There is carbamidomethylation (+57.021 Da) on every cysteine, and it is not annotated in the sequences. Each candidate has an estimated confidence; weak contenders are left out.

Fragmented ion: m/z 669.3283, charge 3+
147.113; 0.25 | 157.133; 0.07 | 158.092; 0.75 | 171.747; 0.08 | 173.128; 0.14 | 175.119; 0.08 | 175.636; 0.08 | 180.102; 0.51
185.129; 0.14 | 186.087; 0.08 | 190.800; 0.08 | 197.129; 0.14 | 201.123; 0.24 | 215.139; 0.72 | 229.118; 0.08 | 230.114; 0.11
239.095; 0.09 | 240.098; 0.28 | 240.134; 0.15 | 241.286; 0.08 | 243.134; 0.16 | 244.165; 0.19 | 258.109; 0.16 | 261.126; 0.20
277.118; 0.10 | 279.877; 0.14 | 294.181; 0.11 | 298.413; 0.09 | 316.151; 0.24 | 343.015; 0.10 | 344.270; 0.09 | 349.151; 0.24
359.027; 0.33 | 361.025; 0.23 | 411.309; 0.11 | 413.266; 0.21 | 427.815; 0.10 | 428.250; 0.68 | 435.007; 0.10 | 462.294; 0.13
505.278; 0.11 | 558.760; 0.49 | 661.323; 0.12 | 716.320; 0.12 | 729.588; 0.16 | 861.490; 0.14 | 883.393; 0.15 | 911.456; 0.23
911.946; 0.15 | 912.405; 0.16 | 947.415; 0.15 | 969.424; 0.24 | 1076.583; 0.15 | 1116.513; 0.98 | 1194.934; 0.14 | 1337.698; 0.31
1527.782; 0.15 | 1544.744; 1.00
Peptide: NAYLSDLLPDKDQEAEGK, probability 90%
Formula: C86H136N22O33 | Precursor mass error: -0.5 ppm | Cleavages seen: 5 of 17 | Taxon: Mus musculus | Order not fixed by the main ion series: N1-A2, S5-L8, P9-G17
Peak annotations: 1544.744: y14 | 1116.513: y10 | 158.092: a2 | 558.760: y10++ | 240.098: internal AEG-H2O | 147.113: y1 | 349.151: b3 | 316.151: y3-NH3 | 258.109: internal AEG | 186.087: b2

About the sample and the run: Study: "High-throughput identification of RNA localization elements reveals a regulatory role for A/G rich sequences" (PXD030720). The sample was obtained from Mus musculus. Conditions of this sample: material: RNA pull-down eluate from differentiated neuronal cell lysate; extract: desthiobiotinylated RNA affinity purification. For digestion, trypsin was used. What were the spectra measured on? Q Exactive HF. Fragment peaks have been charge-reduced to 1+ wherever their charge could be determined.